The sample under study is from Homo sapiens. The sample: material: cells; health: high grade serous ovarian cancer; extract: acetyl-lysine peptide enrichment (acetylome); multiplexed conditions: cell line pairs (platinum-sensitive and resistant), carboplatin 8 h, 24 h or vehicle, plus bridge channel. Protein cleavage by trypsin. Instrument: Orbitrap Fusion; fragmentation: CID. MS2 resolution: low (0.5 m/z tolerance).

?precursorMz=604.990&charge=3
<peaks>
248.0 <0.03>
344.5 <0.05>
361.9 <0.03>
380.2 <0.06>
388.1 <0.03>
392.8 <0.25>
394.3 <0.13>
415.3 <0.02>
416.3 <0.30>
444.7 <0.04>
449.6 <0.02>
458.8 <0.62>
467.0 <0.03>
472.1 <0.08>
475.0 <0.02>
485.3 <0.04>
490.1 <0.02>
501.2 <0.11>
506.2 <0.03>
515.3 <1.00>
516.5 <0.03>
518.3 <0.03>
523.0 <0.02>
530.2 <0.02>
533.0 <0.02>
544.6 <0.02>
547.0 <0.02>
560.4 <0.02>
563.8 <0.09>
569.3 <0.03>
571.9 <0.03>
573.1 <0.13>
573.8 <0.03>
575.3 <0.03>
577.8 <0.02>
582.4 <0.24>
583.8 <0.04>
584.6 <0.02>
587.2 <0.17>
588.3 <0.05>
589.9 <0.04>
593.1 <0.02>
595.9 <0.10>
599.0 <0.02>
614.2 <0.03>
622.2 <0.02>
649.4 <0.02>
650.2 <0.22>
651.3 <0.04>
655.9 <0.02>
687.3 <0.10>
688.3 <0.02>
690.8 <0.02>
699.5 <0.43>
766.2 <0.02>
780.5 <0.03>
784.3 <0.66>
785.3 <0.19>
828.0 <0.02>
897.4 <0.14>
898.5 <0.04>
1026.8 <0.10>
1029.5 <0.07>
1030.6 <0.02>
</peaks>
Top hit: (tmt)-GEPHHELPPGSTK(ac)R
Reliability: 99%
Also possible: nothing close
PTMs: a TMT 6/10/11-plex tag on the N-terminus and acetylation on K13
Chemical formula: C76[13C]4H126N23[15N]O24
Explained intensity: 72%
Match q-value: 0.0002
Protein match: Cellular tumor antigen p53 (TP53, P04637)
Observed mass: 1811.948 Da
Residues the ladder does not order: G1-E2, P3-H4, P9-R14
Fragment matches: 687.3: y6, 784.3: y7, 392.8: y7++, 897.4: y8, 582.4: y10++, 699.5: y12++, 416.3: b2, 650.2: b4, 394.3: b5++, 458.8: b6++, 1029.5: b7, 515.3: b7++, 563.8: b8++, 388.1: a2, 485.3: a3, 651.3: b4 isotope, 688.3: y6 isotope, 785.3: y7 isotope, 1030.6: b7 isotope